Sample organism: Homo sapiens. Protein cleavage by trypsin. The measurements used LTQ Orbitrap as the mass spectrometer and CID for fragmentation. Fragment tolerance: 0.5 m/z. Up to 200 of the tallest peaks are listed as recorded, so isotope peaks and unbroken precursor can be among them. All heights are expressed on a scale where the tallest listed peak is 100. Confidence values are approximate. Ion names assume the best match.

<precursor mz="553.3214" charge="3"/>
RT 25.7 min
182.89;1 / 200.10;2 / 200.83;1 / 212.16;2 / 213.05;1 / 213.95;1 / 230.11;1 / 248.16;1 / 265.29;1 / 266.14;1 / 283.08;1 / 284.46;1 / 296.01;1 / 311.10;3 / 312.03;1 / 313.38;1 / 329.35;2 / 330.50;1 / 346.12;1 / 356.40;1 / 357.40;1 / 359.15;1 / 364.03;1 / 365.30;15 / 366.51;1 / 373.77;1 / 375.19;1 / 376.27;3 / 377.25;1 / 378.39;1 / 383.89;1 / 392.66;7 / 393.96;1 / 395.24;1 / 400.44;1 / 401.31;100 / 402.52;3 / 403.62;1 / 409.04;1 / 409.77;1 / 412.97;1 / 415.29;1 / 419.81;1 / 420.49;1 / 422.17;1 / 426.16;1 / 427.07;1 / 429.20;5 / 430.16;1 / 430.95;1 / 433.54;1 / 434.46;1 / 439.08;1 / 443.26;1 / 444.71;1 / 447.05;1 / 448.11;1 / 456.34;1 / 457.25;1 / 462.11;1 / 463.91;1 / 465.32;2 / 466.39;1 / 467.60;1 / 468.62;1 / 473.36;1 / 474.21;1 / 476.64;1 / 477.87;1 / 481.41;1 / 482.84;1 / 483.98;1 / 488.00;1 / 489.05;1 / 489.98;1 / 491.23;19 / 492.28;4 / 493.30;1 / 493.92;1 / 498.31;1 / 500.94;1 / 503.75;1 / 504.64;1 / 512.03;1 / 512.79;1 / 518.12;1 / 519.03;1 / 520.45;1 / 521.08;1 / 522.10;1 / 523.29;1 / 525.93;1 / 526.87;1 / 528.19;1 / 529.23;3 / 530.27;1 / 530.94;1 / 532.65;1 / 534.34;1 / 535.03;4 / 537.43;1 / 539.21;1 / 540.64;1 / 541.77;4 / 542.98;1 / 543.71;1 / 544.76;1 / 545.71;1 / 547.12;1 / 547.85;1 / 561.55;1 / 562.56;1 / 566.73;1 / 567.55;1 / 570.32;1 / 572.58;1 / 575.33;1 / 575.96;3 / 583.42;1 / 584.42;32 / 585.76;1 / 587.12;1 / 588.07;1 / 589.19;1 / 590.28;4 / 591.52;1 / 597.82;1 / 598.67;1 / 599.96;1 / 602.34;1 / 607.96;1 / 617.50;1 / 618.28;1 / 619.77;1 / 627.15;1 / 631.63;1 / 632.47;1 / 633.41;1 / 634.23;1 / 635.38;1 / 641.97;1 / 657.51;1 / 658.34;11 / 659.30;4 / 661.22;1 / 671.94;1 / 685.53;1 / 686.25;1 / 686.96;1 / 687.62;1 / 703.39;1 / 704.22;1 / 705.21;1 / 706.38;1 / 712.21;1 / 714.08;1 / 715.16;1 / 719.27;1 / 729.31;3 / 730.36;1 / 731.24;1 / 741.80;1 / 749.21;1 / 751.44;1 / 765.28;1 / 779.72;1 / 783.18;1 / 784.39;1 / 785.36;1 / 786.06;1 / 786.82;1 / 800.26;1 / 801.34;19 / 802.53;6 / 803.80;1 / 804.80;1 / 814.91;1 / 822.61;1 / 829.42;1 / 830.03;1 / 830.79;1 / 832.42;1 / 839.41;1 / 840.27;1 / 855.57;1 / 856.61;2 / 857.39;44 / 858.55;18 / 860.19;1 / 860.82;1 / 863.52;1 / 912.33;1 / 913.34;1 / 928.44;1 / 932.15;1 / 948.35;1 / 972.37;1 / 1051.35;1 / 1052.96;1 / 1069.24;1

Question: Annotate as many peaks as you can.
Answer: 365.30 (b5(2+)) | 376.27 (y1) | 377.25 (y1 M+1) | 401.31 (y5(2+)) | 429.20 (b6(2+)) | 465.32 (y6(2+)) | 491.23 (y2) | 492.28 (y2 M+1) | 529.23 (b3) | 530.27 (b3 M+1) | 584.42 (b9(2+)) | 590.28 (y3) | 658.34 (b4) | 659.30 (b4 M+1) | 729.31 (b5) | 730.36 (b5 M+1) | 801.34 (y5) | 802.53 (y5 M+1) | 857.39 (b6) | 858.55 (b6 M+1)

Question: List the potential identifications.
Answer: [TMT6plex]-SLVEAQPNVDK[TMT6plex]
P(correct): 99%

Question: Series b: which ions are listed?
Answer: b3, b4, b5, b6 and b9.

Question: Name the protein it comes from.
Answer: 2-oxoglutarate dehydrogenase complex component E1 (OGDH, Q02218), residues 112 to 122.